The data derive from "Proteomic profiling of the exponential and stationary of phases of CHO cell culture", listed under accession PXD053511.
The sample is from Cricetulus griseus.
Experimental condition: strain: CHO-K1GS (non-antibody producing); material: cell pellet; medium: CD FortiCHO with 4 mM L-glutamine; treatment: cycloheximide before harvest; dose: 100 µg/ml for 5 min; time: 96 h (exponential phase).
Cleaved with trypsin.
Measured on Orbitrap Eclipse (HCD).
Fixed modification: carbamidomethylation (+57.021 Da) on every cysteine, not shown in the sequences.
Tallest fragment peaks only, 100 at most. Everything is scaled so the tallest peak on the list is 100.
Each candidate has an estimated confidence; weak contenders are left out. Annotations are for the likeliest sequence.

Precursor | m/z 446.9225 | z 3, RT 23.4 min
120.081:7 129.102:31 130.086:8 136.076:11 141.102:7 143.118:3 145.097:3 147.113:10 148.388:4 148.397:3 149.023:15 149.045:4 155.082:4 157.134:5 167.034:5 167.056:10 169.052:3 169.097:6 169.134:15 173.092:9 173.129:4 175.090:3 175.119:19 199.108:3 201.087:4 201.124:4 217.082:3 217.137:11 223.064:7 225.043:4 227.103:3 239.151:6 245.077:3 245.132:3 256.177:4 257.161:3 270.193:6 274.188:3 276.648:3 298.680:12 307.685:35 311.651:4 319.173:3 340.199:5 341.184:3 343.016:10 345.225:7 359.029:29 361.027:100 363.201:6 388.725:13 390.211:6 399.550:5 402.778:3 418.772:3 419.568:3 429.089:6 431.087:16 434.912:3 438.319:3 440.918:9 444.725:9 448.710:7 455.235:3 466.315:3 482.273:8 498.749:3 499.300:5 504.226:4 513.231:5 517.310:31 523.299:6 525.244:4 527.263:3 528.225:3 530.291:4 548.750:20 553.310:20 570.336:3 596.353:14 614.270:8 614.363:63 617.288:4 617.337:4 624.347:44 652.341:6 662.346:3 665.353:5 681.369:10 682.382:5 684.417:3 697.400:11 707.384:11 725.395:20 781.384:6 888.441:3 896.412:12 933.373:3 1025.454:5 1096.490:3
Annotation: {"120.08": "b2-NH3++", "175.12": "y1+", "239.15": "b2-NH3+", "256.18": "b2+", "257.16": "y2-NH3+", "274.19": "y2+", "298.68": "y6-H2O++", "307.69": "y6++", "341.18": "internal-AATP", "345.23": "y3+", "363.20": "b7++", "440.92": "precursor-H2O+++", "482.27": "b4+", "499.30": "y5-H2O+", "517.31": "y5+", "553.31": "b5+", "596.35": "y6-H2O+", "614.36": "y6+", "624.35": "b6+", "697.40": "y7-H2O+", "707.38": "b7-H2O+", "725.40": "b7+"}
Candidates, best first: {"VRPEAATPATAVR": "almost certain, 99%"}
Modified residues: none | Calculated monoisotopic mass: 1337.7415 Da | Error: +3.1 ppm
Apparently also in the isolation window: LMAEDEEGYRK (3+), giving y1+ 147.11, b2+ 245.13, y4+ 523.30, y5+ 652.34, y6+ 781.38, y7+ 896.41, y8+ 1025.45, y9+ 1096.49